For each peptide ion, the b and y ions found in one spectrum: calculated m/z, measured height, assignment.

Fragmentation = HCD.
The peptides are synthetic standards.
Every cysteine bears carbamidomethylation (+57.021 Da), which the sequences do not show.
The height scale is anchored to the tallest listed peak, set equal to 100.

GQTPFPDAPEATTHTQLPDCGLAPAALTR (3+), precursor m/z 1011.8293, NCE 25
186.087 : 52 = b2, 287.135 : 48 = b3, 531.256 : 13 = b5, 621.319 : 35 = y12 2+, 628.378 : 26 = y6, 699.415 : 13 = y7,
814.373 : 4 = b8, 896.929 : 4 = b17 2+, 911.467 : 4 = y17 2+, 997.510 : 9 = y19 2+, 1002.969 : 9 = b19 2+, 1029.551 : 17 = y10,
1110.557 : 48 = y21 2+, 1146.076 : 17 = y22 2+, 1241.631 : 65 = y12, 1252.116 : 100 = y24 2+, 1325.650 : 9 = y25 2+, 1354.715 : 13 = y13,
1374.177 : 52 = y26 2+

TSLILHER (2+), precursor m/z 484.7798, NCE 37
175.119 : 32 = y1, 189.087 : 24 = b2, 277.656 : 9 = y4 2+, 302.171 : 11 = b3, 304.162 : 13 = y2, 334.198 : 6 = y5 2+,
390.740 : 2 = y6 2+, 415.255 : 2 = b4, 434.256 : 2 = y7 2+, 441.220 : 44 = y3, 554.305 : 100 = y4, 667.389 : 67 = y5,
780.473 : 31 = y6, 867.505 : 11 = y7

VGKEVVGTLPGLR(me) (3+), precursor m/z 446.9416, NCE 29
189.135 : 5 = y1, 228.650 : 43 = y4 2+, 285.192 : 4 = b3, 359.240 : 14 = y3, 414.235 : 3 = b4, 456.293 : 100 = y4,
513.303 : 8 = b5, 569.377 : 4 = y5, 612.372 : 6 = b6, 669.393 : 3 = b7, 670.425 : 2 = y6, 727.446 : 6 = y7,
770.441 : 15 = b8, 883.525 : 2 = b9

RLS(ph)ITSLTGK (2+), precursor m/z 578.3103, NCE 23
147.113 : 59 = y1, 204.134 : 100 = y2, 270.192 : 71 = b2, 305.182 : 92 = y3, 437.191 : 17 = b3, 505.298 : 26 = y5,
550.275 : 53 = b4, 606.346 : 29 = y6, 719.430 : 75 = y7, 738.355 : 23 = b6, 851.439 : 23 = b7, 886.428 : 52 = y8,
952.486 : 35 = b8, 1009.508 : 45 = b9

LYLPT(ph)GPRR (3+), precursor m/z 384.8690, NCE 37
175.119 : 100 = y1, 214.640 : 4 = y3 2+, 243.151 : 60 = y4 2+, 277.155 : 30 = b2, 390.239 : 15 = b3, 428.273 : 9 = y3,
485.294 : 29 = y4

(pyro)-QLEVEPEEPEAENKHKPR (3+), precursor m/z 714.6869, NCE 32
175.119 : 3 = y1, 225.123 : 25 = b2, 269.166 : 1 = y4 2+, 272.172 : 27 = y2, 354.166 : 68 = b3, 390.235 : 1 = y6 2+,
400.267 : 14 = y3, 453.234 : 18 = b4, 490.275 : 6 = y8 2+, 537.326 : 17 = y4, 554.797 : 2 = y9 2+, 603.323 : 64 = y10 2+,
665.421 : 3 = y5, 667.844 : 18 = y11 2+, 732.365 : 8 = y12 2+, 779.464 : 7 = y6, 780.892 : 100 = y13 2+, 845.413 : 12 = y14 2+,
894.947 : 2 = y15 2+, 908.506 : 4 = y7, 979.543 : 7 = y8, 1108.586 : 3 = y9, 1205.639 : 23 = y10, 1334.681 : 3 = y11,
1463.724 : 1 = y12

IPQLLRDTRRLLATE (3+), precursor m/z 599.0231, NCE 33
148.060 : 2 = y1, 249.108 : 2 = y2, 480.285 : 100 = y8 2+, 792.963 : 2 = y13 2+, 836.499 : 24 = b7, 841.489 : 5 = y14 2+

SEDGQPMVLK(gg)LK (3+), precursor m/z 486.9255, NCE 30
147.113 : 22 = y1, 217.082 : 34 = b2, 260.197 : 17 = y2, 332.109 : 9 = b3, 389.130 : 5 = b4, 471.794 : 41 = y7 2+,
502.335 : 51 = y3, 517.189 : 58 = b5, 614.242 : 34 = b6, 615.419 : 100 = y4, 714.487 : 93 = y5, 745.282 : 17 = b7,
845.528 : 14 = y6, 942.581 : 39 = y7

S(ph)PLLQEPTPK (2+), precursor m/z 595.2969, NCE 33
147.113 : 4 = y1, 244.166 : 45 = y2, 265.058 : 3 = b2, 345.213 : 3 = y3, 378.142 : 23 = b3, 406.729 : 2 = y7 2+,
442.266 : 25 = y4, 491.227 : 1 = b4, 511.798 : 9 = y9 2+, 571.309 : 11 = y5, 699.367 : 29 = y6, 812.451 : 100 = y7,
925.535 : 15 = y8, 1022.588 : 2 = y9

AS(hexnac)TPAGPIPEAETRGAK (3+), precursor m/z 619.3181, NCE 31
147.113 : 3 = y1, 479.751 : 11 = y9 2+, 532.320 : 4 = y5, 584.820 : 5 = y11 2+, 613.330 : 20 = y12 2+, 648.849 : 6 = y13 2+,
661.363 : 2 = y6, 697.375 : 100 = y14 2+, 732.400 : 5 = y7, 747.899 : 18 = y15 2+, 861.442 : 2 = y8, 958.495 : 52 = y9,
1168.632 : 17 = y11, 1225.654 : 13 = y12, 1296.691 : 3 = y13, 1393.743 : 6 = y14